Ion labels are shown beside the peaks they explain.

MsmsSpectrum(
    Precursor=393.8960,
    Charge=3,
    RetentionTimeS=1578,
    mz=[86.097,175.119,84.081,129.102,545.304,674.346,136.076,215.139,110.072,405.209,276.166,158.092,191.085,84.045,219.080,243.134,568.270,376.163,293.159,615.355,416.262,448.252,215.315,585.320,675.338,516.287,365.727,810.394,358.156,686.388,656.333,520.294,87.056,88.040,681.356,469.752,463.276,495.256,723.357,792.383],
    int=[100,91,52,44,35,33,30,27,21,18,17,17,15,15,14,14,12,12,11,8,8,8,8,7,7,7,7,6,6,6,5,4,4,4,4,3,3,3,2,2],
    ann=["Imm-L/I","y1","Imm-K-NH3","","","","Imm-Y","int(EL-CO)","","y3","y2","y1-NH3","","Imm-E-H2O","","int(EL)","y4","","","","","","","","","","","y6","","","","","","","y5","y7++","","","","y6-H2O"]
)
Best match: KIKELYETR - 99%
Modifications: none | Chemical formula: C53H90N14O16 | Theoretical neutral mass: 1178.6659 Da | Intensity explained: 59% | Backbone bonds with an ion: 7 of 8 | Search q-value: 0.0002 | Source protein: E3 SUMO-protein ligase PIAS4 (Pias4, Q9JM05) | Species: Mus musculus | Stretches of unproven order: K1-I2

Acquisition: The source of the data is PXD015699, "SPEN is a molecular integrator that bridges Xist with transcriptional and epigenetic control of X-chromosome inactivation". The sample was sourced from Mus musculus. Enzymatic digestion was performed using trypsin. Run on Q Exactive HF-X, fragmented with HCD.